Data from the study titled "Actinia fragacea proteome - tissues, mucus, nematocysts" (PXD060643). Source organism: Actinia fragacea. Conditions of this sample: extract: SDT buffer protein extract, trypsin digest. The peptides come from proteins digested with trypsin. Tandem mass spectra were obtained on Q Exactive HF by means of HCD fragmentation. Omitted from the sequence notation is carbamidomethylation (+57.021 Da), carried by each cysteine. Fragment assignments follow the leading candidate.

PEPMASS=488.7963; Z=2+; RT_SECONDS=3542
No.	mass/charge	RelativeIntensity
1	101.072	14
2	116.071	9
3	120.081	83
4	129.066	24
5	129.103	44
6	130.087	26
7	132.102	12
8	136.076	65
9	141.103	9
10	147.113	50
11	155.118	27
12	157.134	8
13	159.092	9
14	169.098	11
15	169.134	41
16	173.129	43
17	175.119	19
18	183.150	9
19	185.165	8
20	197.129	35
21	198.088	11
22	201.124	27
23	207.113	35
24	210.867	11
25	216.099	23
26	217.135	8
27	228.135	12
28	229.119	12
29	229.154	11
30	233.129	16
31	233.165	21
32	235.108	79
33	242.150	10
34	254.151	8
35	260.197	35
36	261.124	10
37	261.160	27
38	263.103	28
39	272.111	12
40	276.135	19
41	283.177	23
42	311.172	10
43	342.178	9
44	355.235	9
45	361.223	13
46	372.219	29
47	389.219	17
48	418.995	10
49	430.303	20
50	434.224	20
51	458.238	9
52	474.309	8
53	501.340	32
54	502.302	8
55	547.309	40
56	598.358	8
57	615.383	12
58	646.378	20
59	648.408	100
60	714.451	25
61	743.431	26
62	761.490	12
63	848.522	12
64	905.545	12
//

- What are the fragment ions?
  101.07 = a2, 120.08 = imm F, 129.07 = b2, 129.10 = y1-18, 130.09 = y1-17, 147.11 = y1, 198.09 = b3-18, 216.10 = b3, 242.15 = internal-AGL, 260.20 = y2, 276.14 = internal-FAG, 311.17 = b4-18, 355.24 = internal-AGLL, 389.22 = internal-IFAG, 430.30 = y4, 458.24 = b5-18, 501.34 = y5, 648.41 = y6, 761.49 = y7, 848.52 = y8, 905.55 = y9

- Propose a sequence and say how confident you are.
  AGSIFAGLLK (prob. 0.99)

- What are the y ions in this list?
  y1, y2, y4, y5, y6, y7, y8 and y9.